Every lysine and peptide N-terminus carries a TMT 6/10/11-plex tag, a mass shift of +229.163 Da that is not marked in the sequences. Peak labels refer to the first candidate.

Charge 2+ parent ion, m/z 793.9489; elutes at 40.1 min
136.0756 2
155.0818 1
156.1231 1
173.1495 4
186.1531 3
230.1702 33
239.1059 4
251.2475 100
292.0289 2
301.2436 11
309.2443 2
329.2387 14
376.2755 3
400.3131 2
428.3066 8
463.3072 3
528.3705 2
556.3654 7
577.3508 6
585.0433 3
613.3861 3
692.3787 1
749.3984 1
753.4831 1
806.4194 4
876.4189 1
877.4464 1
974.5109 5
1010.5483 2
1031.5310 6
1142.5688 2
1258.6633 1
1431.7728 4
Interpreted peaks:
mz,ion
376.2755,y1
463.3072,y2
577.3508,y3
692.3787,y4
749.3984,y5
806.4194,y6
974.5109,y8
1031.5310,y9
1258.6633,y11
329.2387,b1
428.3066,b2
556.3654,b3
613.3861,b4
1010.5483,b9
1142.5688,y10-NH3
301.2436,a1
400.3131,a2
528.3705,a3
230.1702,tag ion
Suggested sequence: VVQGPAGGDNSK (prob. 0.99)
Modifications: only the fixed ones
Elemental formula: C62[13C]8H117N17[15N]2O22
Precursor error: +0.2 ppm
Share of listed intensity explained: 47%
Protein: Unconventional myosin-Ia (MYO1A, Q9UBC5)
Position in protein: 1016-1027
Taxon: Homo sapiens
Neutral mass: 1585.883 Da
Order taken from the database: P5-A6

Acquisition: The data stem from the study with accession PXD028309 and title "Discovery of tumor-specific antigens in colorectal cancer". The sample was prepared from Homo sapiens. Experimental condition: material: colon tissue (tumor and matched normal adjacent tissue); clinical group: colorectal cancer patient; extract: MHC class I immunoprecipitation (W6/32); tmt channels: normal adjacent tissue (126) and tumor (127N). Digestion of the proteins employed trypsin. Instrument | Orbitrap Exploris 480.